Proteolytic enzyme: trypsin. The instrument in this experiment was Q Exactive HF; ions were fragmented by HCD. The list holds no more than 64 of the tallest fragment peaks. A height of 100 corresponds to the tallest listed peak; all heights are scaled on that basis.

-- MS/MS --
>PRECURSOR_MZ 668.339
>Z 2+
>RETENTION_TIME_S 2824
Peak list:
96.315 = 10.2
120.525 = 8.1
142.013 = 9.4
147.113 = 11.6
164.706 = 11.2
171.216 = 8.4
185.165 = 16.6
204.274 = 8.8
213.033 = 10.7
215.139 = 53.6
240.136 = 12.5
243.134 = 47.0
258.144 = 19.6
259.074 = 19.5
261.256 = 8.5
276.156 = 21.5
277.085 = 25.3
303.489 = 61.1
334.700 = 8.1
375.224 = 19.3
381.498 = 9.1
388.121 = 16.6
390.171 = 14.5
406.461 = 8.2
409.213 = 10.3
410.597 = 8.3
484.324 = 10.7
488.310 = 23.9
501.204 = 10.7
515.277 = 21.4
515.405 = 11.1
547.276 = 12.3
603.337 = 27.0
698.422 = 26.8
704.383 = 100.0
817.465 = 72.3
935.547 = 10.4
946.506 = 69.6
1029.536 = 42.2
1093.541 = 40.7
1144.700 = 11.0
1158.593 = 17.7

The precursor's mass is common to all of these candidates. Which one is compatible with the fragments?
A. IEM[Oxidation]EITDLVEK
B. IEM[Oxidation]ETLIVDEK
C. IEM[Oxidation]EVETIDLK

Best fit: A
For the b and y ions, the match counts are 12 for A, 9 for B and 9 for C.

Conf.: 0.99
Peak identities: 147.113 is y1 +K, 276.156 is y2 +E, 375.224 is y3 +V, 488.310 is y4 +L, 603.337 is y5 +D, 704.383 is y6 +T, 817.465 is y7 +I, 946.506 is y8 +E, 1093.541 is y9 +M[Oxidation], 547.276 is y9^2, 243.134 is b2 +IE, 390.171 is b3 +M[Oxidation], 258.144 is y2-H2O, 515.277 is y9-CH4SO^2, 1158.593 is y10-CH4SO, 501.204 is b4-H2O, 215.139 is a2, 259.074 is internal-EM[Oxidation]-H2O, 277.085 is internal-EM[Oxidation]